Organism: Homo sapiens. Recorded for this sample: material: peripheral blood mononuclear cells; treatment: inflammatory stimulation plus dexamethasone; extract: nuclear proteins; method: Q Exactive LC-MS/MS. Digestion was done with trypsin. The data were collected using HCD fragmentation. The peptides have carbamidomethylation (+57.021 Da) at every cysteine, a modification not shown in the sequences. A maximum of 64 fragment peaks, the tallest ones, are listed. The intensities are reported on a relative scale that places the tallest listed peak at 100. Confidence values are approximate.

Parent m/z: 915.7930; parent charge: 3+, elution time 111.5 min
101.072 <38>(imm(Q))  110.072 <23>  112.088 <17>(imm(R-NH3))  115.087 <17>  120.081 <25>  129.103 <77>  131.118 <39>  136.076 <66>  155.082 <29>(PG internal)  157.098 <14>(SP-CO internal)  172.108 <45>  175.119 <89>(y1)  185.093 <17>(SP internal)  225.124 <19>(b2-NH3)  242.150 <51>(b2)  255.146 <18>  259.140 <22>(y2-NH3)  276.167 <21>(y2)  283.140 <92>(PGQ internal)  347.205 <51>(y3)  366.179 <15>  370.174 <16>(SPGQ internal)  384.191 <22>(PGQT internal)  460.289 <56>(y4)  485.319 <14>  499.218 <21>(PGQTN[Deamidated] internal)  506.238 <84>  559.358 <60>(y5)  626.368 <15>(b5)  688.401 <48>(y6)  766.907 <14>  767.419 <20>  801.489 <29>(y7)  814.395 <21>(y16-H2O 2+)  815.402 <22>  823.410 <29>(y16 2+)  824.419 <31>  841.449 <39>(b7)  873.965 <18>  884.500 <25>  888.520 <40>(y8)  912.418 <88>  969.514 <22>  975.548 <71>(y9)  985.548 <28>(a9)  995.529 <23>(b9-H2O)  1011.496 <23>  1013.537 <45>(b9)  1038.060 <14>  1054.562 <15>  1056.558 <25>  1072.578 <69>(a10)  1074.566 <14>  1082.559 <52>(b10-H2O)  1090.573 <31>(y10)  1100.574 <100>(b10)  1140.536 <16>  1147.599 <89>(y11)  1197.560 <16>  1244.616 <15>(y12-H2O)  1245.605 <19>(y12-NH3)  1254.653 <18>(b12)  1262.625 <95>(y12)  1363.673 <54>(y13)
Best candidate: LQLDRSQATSPGQTN[Deamidated]GDSSLEVLATR
Confidence: 0.99
Other contenders: none in contention
Chemical formula: C112H189N35O45; Share of listed intensity explained: 67%; Backbone bonds with an ion: 19 of 25; Taxon: Homo sapiens; Observed mass: 2744.357 Da; Stretches of unproven order: L1-Q2, L3-R5, S6-Q7, A8-T9, P11-G12